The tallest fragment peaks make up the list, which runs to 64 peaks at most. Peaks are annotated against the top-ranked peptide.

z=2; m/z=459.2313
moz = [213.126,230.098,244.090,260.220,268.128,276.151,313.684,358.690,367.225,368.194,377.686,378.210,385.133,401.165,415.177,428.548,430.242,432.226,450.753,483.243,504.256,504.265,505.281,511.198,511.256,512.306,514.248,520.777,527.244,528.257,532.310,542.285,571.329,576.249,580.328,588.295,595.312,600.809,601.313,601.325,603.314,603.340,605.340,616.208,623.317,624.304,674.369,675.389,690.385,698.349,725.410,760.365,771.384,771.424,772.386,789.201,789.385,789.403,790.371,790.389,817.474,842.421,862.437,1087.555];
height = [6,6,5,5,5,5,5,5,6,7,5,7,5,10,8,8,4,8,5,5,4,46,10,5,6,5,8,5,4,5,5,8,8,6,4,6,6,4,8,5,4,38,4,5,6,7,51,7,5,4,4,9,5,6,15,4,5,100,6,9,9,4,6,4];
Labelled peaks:
m/z 276.151: y2 +EK
m/z 504.265: y4 +DI
m/z 603.340: y5 +V
m/z 674.369: y6 +A
m/z 789.403: y7 +D
m/z 244.090: b3 +GAD
m/z 771.384: y7-18
m/z 772.386: y7-17
m/z 842.421: y8-18
m/z 624.304: b7-18
m/z 401.165: int DAVD
Proposed peptides:
- GADAVDIEK - 99%
Modifications: none
Molecular formula: C38H64N10O16
Precursor mass error: -2.3 ppm
Backbone bonds with an ion: 5 of 8
From protein: Peptidase T (NEF87_000670, A0ABY6HLJ0)
Residues: 184-192
Taxon: Candidatus Lokiarchaeum
Order not fixed by the main ion series: G1-A2, D6-I7, E8-K9

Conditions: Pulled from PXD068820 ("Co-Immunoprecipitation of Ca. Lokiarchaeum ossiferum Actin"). Source species: Candidatus Lokiarchaeum ossiferum. Sample details: material: formaldehyde-crosslinked cell lysate; treatment: IgG beads (control); extract: immunoprecipitation, on-bead digest. The enzyme used for digestion was trypsin. The spectra were recorded on timsTOF HT.